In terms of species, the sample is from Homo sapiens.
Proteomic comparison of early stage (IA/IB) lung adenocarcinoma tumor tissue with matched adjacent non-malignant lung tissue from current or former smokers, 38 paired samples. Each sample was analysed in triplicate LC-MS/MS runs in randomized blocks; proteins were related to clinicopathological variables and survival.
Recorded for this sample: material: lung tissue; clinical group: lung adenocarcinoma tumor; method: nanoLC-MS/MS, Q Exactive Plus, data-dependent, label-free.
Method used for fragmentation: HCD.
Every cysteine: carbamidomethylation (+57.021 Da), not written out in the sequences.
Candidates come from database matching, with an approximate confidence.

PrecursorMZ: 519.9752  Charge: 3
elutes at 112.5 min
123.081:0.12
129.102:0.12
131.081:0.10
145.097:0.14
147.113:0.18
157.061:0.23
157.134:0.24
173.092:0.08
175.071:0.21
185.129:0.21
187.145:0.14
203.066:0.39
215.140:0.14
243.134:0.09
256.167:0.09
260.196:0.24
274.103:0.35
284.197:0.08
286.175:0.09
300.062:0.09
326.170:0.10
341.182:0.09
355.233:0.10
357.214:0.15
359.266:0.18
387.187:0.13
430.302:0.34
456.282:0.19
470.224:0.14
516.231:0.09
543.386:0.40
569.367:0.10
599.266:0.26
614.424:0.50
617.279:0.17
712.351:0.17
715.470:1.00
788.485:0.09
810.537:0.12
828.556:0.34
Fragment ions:
147.113  y1 +K
260.196  y2 +I
359.266  y3 +V
430.302  y4 +A
543.386  y5 +I
614.424  y6 +A
715.470  y7 +T
828.556  y8 +L
203.066  b2 +SD
274.103  b3 +A
387.187  b4 +I
516.231  b5 +E
617.279  b6 +T
129.102  y1-H2O
810.537  y8-H2O
599.266  b6-H2O
712.351  b7-H2O
175.071  a2
145.097  internal TA-CO
157.134  internal AI-CO
173.092  internal TA
185.129  internal AI
187.145  internal TL-CO
215.140  internal TL
243.134  internal IE
256.167  internal AIA
284.197  internal IAV
286.175  internal LTA
355.233  internal AIAV
357.214  internal TAIA
Proposed peptide: SDAIETLLTAIAVIK
Match probability: 0.99
Close rivals: nothing close
Mods: none | Elemental formula: C70H124N16O23 | Calculated monoisotopic mass: 1556.9025 Da | Precursor error: +0.8 ppm | Bonds covered: 13 of 14 | Neutral mass: 1556.904 Da